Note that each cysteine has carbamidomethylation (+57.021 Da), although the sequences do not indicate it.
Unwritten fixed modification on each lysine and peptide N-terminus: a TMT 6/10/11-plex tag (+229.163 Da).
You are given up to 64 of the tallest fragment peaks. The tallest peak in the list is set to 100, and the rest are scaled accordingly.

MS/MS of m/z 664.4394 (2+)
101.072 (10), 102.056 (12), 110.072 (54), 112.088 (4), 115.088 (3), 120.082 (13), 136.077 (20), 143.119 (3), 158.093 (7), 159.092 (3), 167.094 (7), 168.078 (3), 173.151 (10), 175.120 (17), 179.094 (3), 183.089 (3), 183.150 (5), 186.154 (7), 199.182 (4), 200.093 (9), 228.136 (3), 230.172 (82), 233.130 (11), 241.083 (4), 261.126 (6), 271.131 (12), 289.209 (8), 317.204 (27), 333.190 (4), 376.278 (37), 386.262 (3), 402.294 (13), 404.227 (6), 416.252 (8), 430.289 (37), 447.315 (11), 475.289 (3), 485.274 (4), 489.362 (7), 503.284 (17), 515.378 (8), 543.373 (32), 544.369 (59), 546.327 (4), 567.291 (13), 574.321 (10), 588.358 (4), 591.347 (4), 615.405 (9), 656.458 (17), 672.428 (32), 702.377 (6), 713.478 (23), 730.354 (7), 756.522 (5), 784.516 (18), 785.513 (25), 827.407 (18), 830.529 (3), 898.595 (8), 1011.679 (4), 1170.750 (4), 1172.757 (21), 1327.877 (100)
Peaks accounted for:
mz,ion
376.278,y1+ +K
447.315,y2+ +A
544.369,y3+ +P
615.405,y4+ +A
672.428,y5+ +G
785.513,y6+ +L
898.595,y7+ +I
1011.679,y8+ +L
317.204,b1+ +S
430.289,b2+ +L
543.373,b3+ +I
656.458,b4+ +L
713.478,b5+ +G
784.516,b6+ +A
289.209,a1+
402.294,a2+
515.378,a3+
756.522,a6+
1327.877,parent+
230.172,tag ion
Peptide candidates:
1) SLILGAPAK	99%
Modified residues: only the fixed ones
Mass error: +0.1 ppm
Intensity explained: 59%
Backbone bonds with an ion: 8 of 8
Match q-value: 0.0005
Protein: Carbonic anhydrase / acetyltransferase (H16_A1192, Q0KCD8)
Position in protein: 131-139
Taxon: Cupriavidus necator
Precursor neutral mass: 1326.864 Da

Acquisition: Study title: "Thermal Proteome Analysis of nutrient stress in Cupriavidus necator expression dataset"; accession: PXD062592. Sample species: Cupriavidus necator H16. Sample details: strain: H16; material: cells. Cleavage enzyme: trypsin. The measurements were made on Q Exactive. Fragment peaks have been charge-reduced to 1+ wherever their charge could be determined.